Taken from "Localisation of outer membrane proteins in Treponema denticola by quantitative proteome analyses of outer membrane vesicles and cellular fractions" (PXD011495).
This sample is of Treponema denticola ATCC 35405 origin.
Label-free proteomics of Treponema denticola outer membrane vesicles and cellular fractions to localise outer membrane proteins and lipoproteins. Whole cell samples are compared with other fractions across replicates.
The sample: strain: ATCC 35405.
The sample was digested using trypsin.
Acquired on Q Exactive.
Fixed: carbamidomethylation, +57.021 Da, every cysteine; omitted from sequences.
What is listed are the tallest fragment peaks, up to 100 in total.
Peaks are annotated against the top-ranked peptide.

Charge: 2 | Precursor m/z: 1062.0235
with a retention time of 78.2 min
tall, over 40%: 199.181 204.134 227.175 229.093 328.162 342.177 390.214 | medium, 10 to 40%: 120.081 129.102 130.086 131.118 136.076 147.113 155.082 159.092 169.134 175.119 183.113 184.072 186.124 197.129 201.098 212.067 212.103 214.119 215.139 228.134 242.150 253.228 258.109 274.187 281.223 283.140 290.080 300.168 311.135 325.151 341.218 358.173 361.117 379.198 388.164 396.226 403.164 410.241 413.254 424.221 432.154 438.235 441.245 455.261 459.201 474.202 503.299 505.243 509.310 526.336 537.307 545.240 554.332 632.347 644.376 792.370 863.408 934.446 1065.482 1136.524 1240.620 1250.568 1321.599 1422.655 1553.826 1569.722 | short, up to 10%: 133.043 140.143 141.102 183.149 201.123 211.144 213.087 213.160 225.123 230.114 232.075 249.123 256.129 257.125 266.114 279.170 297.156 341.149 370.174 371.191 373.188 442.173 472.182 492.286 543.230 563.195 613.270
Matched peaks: y1 147.113, y2 204.134, y3 390.214, y4 503.299, y6 792.370, y7 863.408, y8 934.446, y9 1065.482, y10 1136.524, y11 1250.568, y12 1321.599, y13 1422.655, y14 1569.722, b2 227.175, b3 341.218, b4 455.261, b5 554.332, y1-18 129.102, y1-17 130.086, y2-18 186.124, y3-17 373.188, b4-17 438.235, b5-17 537.307, a2 199.181, a5 526.336, internal ANA 257.125, internal NNV 328.162, internal LNN 342.177, internal TANA 358.173, internal ACE 361.117, internal ANAM 388.164, internal CEI 403.164, internal AACE 432.154, internal LNNV 441.245, internal ACEI 474.202, imm F 120.081, imm C(cam) 133.043, imm W 159.092
Best candidate: ILNNVFTANAMAACEIWGK
Match confidence: 99%
Modifications: only the fixed ones | Precursor error: -0.7 ppm | Share of listed intensity explained: 52% | Bond coverage: 16 of 18 | Protein: DUF1565 domain-containing protein (TDE_2210, Q73KK8) | Location: 216-234 | Measured neutral mass: 2122.032 Da